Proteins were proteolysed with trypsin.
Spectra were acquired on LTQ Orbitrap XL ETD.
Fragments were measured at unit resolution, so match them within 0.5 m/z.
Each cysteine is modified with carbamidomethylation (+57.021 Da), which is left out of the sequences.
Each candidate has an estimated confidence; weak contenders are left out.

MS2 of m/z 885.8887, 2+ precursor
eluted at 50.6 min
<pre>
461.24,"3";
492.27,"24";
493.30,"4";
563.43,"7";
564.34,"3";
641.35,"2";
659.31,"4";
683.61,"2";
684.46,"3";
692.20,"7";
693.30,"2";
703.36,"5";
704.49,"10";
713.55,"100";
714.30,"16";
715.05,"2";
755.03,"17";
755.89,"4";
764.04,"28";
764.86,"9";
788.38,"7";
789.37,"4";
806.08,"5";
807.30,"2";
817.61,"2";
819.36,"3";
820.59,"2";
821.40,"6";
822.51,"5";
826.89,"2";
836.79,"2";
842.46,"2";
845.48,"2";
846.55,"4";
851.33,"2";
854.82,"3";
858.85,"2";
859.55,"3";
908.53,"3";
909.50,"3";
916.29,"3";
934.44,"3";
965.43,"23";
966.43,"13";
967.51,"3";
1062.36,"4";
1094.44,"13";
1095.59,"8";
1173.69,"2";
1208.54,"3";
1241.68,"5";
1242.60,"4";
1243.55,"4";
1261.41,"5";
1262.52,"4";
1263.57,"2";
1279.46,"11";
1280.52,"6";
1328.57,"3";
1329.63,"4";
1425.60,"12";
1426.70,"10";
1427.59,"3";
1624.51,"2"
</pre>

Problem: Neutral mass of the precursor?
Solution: (m/z − 1.00728) × 2 = 1769.763 Da.

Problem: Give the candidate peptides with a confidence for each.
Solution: DETPSFEGSEEAPFTK
Chance of being right: 0.99

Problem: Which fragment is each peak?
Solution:
y4	492.27
y5	563.43
y6	692.20
y7	821.40
y8	908.53
y9	965.43
y10	1094.44
y11	1241.68
y12	1328.57
y13	1425.60
y13^2+	713.55
y14^2+	764.04
b11	1208.54
b12	1279.46
b15	1624.51
y13-18^2+	704.49
y14-18^2+	755.03
b6-18	659.31
b7-18	788.38
b12-18	1261.41
y4 13C	493.30
y5 13C	564.34
y6 13C	693.30
b7-18 13C	789.37
y9 13C	966.43
y10 13C	1095.59
y11 13C	1242.60
b12-18 13C	1262.52
b12 13C	1280.52
y13 13C	1426.70